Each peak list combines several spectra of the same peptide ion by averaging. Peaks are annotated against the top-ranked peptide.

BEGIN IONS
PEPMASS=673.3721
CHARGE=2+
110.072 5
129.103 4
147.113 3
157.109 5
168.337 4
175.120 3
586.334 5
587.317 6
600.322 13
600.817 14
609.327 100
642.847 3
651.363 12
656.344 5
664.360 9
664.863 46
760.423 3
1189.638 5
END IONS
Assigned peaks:
- 147.11: y1
- 760.42: y6
- 1189.64: y10
- 586.33: b5
- 600.32: b10++
- 129.10: y1-H2O
- 664.86: precursor-NH3++
- 600.82: b10++ M+1
Putative IDs:
#1 RNTLTPTQMRK - 90%
Matched intensity: 38%
Taxon: Escherichia coli

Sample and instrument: Sample organism: Escherichia coli. Fragmentation by HCD.